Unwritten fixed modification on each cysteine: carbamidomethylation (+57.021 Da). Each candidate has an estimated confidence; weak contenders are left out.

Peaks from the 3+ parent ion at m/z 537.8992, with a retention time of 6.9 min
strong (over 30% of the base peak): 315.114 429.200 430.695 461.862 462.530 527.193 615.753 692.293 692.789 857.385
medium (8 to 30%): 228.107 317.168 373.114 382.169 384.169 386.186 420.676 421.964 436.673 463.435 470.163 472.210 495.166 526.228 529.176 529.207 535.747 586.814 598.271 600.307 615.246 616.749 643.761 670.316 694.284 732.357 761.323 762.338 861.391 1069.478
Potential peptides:
#1 VEPGCPDPCKHCR: 99%
Formula: C64H102N22O21S3
Calculated monoisotopic mass: 1610.6752 Da
Cleavages seen: 7 of 12
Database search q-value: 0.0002
Precursor neutral mass: 1610.676 Da
Order not shown by the fragments: V1-E2, P6-D7, P8-C9, H11-R13
Assigned peaks: 429.200 y6 2+, 527.193 PGCPD internal, 315.114 PGC internal, 461.862 y11 3+, 857.385 y6, 692.293 y11 2+, 600.307 y4, 615.246 y9 2+, 386.186 PCK internal, 643.761 y10 2+, 1069.478 y8, 420.676 y6-NH3 2+, 526.228 y8-H2O 2+, 598.271 PDPCK internal, 472.210 y3

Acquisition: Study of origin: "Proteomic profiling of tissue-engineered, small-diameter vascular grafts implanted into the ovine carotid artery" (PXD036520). The sample was sourced from Ovis aries. Protease for the digest: trypsin. Note that the instrument was timsTOF Pro.